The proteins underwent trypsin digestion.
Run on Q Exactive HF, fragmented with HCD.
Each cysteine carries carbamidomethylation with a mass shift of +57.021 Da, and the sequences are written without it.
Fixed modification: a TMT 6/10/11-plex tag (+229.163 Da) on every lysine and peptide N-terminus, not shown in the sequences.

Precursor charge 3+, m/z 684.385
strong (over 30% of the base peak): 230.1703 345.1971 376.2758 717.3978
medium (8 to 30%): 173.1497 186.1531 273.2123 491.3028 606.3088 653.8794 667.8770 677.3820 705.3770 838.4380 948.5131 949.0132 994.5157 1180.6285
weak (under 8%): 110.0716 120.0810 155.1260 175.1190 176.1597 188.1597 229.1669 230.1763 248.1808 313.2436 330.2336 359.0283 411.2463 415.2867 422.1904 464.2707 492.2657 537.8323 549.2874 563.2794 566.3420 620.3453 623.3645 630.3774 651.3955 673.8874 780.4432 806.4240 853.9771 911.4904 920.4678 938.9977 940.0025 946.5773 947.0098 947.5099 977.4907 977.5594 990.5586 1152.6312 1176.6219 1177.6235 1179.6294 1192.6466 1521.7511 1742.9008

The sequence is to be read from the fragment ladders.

A precursor at m/z 684.385 with charge 3+ means a neutral mass of 2050.133 Da.

Stepping through the y ions from the C-terminus, beginning from water plus a proton (19.018):
y1 376.2758: +357.2580 = K(+229.16)
y2 491.3028: +115.0270 = D
y3 620.3453: +129.0425 = E
y4 717.3978: +97.0525 = P
Going from the last y ion to the whole peptide (MH+): 1333.74 = a gap that this step does not resolve

The b series is read from the N-terminus and starts from a proton (1.007):
b1 345.1971: +344.1898 = D with the terminal +229.16
b2 492.2657: +147.0686 = F
b3 549.2874: +57.0217 = G
b4 606.3088: +57.0214 = G
b5 705.3770: +99.0682 = V
b6 806.4240: +101.0470 = T
b7 920.4678: +114.0438 = N
b8 977.4907: +57.0229 = G

The complement of y 717.3978 lies 357.26 from b 977.4907: K(+229.16)

DFGGVTNGKPEDK, calculated mass 2050.130 Da, is the peptide that was matched.

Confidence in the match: 99%
Peak annotations: tag ion at 230.17; y4 at 717.40; y1 at 376.28; b1 at 345.20; b4 at 606.31; b5 at 705.38; b9++ at 667.88; a5 at 677.38; y2 at 491.30; b12++ at 838.44; b8 at 977.49; b2 at 492.27; a2 at 464.27; b7 at 920.47; b3 at 549.29; b6 at 806.42; y8++ at 673.89; y12++ at 853.98; y6++ at 566.34; y3 at 620.35; y11++ at 780.44; internal-GK at 415.29; y7++ at 623.36; y5++ at 537.83; internal-TNGK at 630.38; imm(F) at 120.08